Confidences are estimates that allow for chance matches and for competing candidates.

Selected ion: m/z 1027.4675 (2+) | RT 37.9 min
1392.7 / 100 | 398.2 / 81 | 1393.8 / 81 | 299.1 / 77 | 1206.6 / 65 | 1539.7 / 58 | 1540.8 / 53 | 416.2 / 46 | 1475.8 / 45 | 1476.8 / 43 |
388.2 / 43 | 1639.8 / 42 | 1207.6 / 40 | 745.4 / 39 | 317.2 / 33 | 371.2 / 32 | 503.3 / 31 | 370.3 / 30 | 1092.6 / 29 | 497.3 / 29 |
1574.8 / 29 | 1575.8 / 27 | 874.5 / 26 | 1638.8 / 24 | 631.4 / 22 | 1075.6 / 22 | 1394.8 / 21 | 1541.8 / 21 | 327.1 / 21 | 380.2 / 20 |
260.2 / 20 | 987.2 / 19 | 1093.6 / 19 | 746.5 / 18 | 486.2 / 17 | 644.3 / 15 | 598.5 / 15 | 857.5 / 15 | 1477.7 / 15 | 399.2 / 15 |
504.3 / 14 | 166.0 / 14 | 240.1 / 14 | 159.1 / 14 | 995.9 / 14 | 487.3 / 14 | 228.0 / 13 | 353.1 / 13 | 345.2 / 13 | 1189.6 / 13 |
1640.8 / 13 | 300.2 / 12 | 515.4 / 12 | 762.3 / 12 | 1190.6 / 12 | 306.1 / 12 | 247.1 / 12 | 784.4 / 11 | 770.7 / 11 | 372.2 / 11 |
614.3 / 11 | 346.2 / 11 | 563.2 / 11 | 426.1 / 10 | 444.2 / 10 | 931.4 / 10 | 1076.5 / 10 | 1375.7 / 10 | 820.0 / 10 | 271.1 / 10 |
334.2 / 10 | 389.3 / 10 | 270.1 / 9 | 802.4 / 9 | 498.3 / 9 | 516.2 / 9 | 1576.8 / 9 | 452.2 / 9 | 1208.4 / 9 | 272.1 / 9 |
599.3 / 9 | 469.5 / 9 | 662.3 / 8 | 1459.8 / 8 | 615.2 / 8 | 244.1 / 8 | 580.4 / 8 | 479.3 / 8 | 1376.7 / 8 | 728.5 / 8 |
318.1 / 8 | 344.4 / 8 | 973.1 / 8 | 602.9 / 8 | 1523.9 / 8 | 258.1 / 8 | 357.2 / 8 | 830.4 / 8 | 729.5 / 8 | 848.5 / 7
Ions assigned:
y2+ 260.2
b4-H2O+ 299.1
b4+ 317.2
y3-H2O+ 370.3
y3-NH3+ 371.2
y3-NH3+ iso1 372.2
y3+ 388.2
y3+ iso1 389.3
b5-H2O+ 398.2
b5-H2O+ iso1 399.2
b5+ 416.2
b6-H2O+ 497.3
b6-H2O+ iso1 498.3
y4+ 503.3
b6+ 515.4
y5+ 631.4
b7-H2O+ 644.3
b7+ 662.3
y6-NH3+ 728.5
y6+ 745.4
y6+ iso1 746.5
y12++ 820.0
b8-H2O+ 830.4
b8+ 848.5
y7+ 874.5
y8-NH3+ 1075.6
y8-NH3+ iso1 1076.5
y8+ 1092.6
y8+ iso1 1093.6
y9+ 1206.6
y9+ iso1 1207.6
y10+ 1392.7
y10+ iso1 1393.8
y11+ 1539.7
y11+ iso1 1540.8
y12+ 1638.8
Peptide call: ASGTVVM(ox)WNW(diox)ENQDQLK
Match confidence: highly likely
Mods: oxidation on M7 and dioxidation on W10
Monoisotopic mass: 2052.9211 Da
Precursor error: -0.3 ppm
Matched intensity: 57%
Order not fixed by the main ion series: A1-T4, L16-K17

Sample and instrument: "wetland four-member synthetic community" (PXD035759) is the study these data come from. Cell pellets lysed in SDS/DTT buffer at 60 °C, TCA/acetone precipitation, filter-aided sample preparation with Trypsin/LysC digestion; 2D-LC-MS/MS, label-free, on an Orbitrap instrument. Conditions of this sample: organism: Ruminiclostridium cellulolyticum + Desulfovibrio vulgaris + Methanospirillum hungatei + Methanosaeta concilii; strain: H10 + Hildenborough + JF-1 + GP6; material: cells (quad-culture cell pellet); medium: modified VM medium with 10 g/L cellulose. The digestion used trypsin. Spectra were recorded on LTQ Orbitrap Elite using HCD fragmentation. Expect fragment mass errors of up to 0.5 m/z.